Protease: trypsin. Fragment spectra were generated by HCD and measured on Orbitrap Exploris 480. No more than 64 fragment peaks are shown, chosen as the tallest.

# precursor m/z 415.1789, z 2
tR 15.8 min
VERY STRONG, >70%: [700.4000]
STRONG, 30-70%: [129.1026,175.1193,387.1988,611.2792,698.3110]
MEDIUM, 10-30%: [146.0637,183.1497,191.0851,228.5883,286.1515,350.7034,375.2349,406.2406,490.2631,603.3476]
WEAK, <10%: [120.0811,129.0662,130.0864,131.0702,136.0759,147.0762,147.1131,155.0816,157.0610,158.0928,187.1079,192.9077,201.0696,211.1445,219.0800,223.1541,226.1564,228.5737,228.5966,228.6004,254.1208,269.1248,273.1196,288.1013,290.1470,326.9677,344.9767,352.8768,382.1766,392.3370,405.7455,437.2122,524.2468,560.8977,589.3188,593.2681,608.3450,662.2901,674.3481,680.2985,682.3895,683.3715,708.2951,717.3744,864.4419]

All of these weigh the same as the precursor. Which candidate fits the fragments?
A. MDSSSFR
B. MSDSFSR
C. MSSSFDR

(C)
Matched b and y ions per candidate: 2 for A, 4 for B and 7 for C.

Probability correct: 99%
Ions assigned:
  175.1193 y1+
  290.1470 y2+
  437.2122 y3+
  524.2468 y4+
  611.2792 y5+
  698.3110 y6+
  219.0800 b2+
  158.0928 y1-NH3+
  273.1196 y2-NH3+
  593.2681 y5-H2O+
  680.2985 y6-H2O+
  201.0696 b2-H2O+
  288.1013 b3-H2O+
  191.0851 a2+
  120.0811 imm(F)
Probably co-isolated: KPIDSLR [z=2] - b2+ 226.1564, y3+ 375.2349, y4+ 490.2631, y5+ 603.3476, y6+ 700.4000